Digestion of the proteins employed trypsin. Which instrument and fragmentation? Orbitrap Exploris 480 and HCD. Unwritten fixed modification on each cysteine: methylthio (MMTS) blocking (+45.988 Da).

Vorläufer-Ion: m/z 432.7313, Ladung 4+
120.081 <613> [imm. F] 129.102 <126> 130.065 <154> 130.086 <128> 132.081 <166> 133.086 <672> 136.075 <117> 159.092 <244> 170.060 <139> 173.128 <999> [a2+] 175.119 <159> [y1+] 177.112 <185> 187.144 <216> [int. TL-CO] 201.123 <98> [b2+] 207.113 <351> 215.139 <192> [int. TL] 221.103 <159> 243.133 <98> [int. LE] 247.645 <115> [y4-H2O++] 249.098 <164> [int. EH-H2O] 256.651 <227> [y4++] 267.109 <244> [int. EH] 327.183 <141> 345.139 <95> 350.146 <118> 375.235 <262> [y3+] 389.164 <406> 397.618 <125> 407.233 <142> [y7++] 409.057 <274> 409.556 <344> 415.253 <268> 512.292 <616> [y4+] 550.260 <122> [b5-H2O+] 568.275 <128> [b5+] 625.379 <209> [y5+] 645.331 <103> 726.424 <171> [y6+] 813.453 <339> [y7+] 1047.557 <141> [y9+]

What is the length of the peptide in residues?
The peptide is 15 residues long.

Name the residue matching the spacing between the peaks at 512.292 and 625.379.
The step is 113.087; leucine or isoleucine (L/I) has residue mass 113.084 and matches it.

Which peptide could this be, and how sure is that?
SLEHTLSFSTIHTVR [near certain]

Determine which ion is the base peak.
m/z 173.128 is due to a2+, that is, the first 2 residues (SL), charge 1+, minus CO.

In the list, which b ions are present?
b2 and b5.

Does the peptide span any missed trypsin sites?
None were missed.